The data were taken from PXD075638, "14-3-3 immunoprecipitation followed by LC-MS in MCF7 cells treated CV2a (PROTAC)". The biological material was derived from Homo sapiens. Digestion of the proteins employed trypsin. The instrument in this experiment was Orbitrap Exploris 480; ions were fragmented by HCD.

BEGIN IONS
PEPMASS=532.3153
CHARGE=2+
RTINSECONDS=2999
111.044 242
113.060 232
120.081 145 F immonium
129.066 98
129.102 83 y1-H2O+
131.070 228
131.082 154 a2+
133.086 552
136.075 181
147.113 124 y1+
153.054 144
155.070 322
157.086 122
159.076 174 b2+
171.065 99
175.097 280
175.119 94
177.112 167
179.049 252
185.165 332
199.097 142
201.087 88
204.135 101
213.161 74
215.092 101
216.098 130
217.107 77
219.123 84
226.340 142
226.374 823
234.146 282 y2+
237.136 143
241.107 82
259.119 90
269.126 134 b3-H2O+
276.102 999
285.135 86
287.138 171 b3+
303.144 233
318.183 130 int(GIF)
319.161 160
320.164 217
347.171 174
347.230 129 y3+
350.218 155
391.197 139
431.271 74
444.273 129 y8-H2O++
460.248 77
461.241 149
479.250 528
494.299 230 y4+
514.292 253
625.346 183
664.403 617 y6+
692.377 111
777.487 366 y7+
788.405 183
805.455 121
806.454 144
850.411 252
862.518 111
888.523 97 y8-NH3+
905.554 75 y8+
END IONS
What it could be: {"ASQLGIFISK": "strong, 90%"}
Modified residues: none
Molecular formula: C49H82N12O14
Calculated mass: 1062.6073 Da
Intensity explained: 24%
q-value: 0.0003
From protein: PDZ domain-containing protein 11 (PDZD11, Q5EBL8)
Residues: 67-76
Order not shown by the fragments: A1-S2, G5-I6